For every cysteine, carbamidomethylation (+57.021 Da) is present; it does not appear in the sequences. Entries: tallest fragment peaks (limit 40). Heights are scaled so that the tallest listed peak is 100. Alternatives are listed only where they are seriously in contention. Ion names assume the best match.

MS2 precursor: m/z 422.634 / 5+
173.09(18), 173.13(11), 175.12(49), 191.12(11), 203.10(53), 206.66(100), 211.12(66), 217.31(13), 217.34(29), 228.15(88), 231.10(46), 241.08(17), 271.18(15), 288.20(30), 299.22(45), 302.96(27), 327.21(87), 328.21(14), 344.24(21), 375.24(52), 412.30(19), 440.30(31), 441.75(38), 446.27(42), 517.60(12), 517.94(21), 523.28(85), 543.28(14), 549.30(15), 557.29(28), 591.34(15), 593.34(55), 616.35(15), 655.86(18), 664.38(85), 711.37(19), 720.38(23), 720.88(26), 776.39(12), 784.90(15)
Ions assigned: 175.12 = y1+, 288.20 = y2+, 375.24 = y3+, 446.27 = y4+, 593.34 = y5+, 664.38 = y6+, 591.34 = y10++, 655.86 = y11++, 720.38 = y12++, 784.90 = y13++, 557.29 = y14+++, 228.15 = b2+, 327.21 = b3+, 440.30 = b4+, 271.18 = b5++, 711.37 = y12-H2O++, 776.39 = y13-NH3++, 211.12 = b2-NH3+, 299.22 = a3+, 412.30 = a4+, 203.10 = internal TE-CO, 231.10 = internal TE, 720.88 = y12++ iso1
Peptide call: ARVITEEEKNFKAFASLR
Conf.: 99%
Modifications: none; Chemical formula: C94H153N27O28; Calculated monoisotopic mass: 2108.1378 Da; Source protein: Large ribosomal subunit protein eL13 (RPL13, P26373); Organism: Homo sapiens; Order not fixed by the main ion series: A1-R2, K9-K12

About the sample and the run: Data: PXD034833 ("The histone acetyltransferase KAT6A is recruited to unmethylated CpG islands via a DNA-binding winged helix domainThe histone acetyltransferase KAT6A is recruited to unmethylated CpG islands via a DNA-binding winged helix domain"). This sample is of Homo sapiens origin. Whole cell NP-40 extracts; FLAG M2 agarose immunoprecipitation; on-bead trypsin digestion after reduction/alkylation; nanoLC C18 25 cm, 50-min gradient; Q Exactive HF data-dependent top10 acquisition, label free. Cleavage enzyme: trypsin. The instrument was Q Exactive HF, and the fragmentation method was HCD.